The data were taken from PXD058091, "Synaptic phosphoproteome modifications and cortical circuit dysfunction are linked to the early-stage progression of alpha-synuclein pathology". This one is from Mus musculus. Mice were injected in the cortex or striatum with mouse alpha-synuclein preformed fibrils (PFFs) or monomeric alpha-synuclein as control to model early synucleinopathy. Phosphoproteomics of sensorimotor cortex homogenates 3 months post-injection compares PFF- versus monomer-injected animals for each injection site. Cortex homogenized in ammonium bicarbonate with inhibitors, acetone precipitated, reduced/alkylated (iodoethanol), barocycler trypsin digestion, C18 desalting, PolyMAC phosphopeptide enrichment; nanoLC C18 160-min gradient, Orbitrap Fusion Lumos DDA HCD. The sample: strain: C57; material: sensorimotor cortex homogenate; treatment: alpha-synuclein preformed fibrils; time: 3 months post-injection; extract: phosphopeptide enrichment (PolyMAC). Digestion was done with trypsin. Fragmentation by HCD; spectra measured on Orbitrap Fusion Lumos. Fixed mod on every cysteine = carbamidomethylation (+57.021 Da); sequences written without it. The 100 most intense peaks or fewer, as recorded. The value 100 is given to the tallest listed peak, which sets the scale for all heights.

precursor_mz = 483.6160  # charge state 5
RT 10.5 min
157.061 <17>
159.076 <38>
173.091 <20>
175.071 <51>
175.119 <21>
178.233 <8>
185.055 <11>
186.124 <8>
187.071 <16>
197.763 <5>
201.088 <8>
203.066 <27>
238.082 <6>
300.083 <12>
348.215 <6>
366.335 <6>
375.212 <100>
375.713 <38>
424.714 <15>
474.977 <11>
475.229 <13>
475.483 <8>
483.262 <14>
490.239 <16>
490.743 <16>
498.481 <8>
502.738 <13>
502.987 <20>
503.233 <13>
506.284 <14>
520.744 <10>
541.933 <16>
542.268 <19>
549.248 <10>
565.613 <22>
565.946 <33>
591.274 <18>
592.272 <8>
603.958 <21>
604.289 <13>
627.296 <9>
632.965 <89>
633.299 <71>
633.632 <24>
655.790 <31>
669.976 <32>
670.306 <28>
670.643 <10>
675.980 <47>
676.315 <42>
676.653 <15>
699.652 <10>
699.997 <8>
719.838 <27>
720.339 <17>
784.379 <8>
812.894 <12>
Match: DSDAESDAGKKESDDDSRPPHR (prob. 0.99)
PTMs: none | Elemental formula: C94H148N32O43 | Calculated monoisotopic mass: 2413.0378 Da | Precursor error: +2.4 ppm | Share of listed intensity explained: 75% | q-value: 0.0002 | Organism: Mus musculus | Order taken from the database: D1-S2, G9-K10, S13-D14, S17-R18, P19-H21
Fragment ions: 159.076 internal DA-CO, 173.091 internal AE-CO, 175.071 a2, 175.119 y1, 185.055 b2-H2O, 186.124 internal GK, 187.071 internal DA, 201.088 internal AE, 203.066 b2, 300.083 b3-H2O, 375.212 y6(2+), 375.713 y6(2+)+i, 490.239 y8(2+), 490.743 y8(2+)+i, 506.284 y4, 541.933 y14(3+), 542.268 y14(3+)+i, 565.613 y15(3+), 565.946 y15(3+)+i, 591.274 y10(2+), 603.958 y16(3+), 604.289 y16(3+)+i, 632.965 y17(3+), 633.299 y17(3+)+i, 633.632 y17(3+)+2i, 655.790 y11(2+), 675.980 y18(3+), 676.315 y18(3+)+i, 676.653 y18(3+)+2i, 699.652 y19(3+), 719.838 y12(2+), 720.339 y12(2+)+i